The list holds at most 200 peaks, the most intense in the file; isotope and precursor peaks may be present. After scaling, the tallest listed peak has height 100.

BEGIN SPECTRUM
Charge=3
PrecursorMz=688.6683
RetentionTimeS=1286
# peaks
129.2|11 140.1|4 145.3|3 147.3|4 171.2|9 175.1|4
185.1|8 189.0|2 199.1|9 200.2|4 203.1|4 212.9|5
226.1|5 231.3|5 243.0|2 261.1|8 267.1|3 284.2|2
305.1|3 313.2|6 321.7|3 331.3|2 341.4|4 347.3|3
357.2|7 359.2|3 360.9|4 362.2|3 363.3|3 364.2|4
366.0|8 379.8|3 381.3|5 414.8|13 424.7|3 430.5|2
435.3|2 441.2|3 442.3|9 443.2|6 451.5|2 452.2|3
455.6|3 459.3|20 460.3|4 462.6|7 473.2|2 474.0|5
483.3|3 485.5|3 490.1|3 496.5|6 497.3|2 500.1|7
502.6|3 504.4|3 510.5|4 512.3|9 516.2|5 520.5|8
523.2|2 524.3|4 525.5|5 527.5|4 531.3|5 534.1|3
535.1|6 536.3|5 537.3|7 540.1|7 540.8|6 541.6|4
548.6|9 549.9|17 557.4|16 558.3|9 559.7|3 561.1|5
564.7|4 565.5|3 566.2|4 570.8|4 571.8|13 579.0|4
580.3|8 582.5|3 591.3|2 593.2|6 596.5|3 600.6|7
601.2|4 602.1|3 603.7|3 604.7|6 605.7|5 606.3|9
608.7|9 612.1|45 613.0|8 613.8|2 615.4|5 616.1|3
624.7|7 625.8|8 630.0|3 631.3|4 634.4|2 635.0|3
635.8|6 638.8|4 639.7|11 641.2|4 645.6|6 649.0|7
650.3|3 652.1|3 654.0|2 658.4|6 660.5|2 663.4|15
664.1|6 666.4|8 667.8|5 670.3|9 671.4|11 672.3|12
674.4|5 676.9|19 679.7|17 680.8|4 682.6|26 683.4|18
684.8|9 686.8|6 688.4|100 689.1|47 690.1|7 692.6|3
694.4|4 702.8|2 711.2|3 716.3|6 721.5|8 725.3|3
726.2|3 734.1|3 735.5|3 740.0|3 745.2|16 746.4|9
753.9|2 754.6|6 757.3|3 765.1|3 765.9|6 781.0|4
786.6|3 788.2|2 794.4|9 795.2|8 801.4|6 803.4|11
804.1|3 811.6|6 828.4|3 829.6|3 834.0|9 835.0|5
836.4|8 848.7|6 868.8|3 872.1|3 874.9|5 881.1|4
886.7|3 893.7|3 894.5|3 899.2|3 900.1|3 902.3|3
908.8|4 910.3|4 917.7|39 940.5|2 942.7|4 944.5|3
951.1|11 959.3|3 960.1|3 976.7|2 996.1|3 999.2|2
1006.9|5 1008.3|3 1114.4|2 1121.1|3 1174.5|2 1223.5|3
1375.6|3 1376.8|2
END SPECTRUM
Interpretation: ETPAHRHNDGLDYVPTNK [very high, 99%]
PTMs: none
Intensity explained: 17%
Measured neutral mass: 2062.983 Da
Marked peaks: 147.3: y1 | 261.1: y2 | 362.2: y3 | 459.3: y4 | 721.5: y6 | 836.4: y7 | 765.1: y13++ | 917.7: y16++ | 612.1: y16+++ | 672.3: b12++ | 803.4: b14++ | 674.4: b6-H2O | 663.4: b12-H2O++ | 203.1: a2 | 682.6: parent-H2O+++ | 460.3: y4 isotope

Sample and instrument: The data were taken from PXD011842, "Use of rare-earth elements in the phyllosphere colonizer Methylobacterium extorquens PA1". Sample species: Methylorubrum extorquens PA1. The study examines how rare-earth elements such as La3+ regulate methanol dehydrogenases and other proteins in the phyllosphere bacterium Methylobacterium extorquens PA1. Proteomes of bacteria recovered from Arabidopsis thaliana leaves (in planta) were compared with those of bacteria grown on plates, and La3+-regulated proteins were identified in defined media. Sample conditions: strain: PA1; material: bacterial cells; setting: in planta (Arabidopsis thaliana phyllosphere). Digested with trypsin. Tandem mass spectra were obtained on Orbitrap Fusion by means of HCD fragmentation. Expect fragment mass errors of up to 0.5 m/z.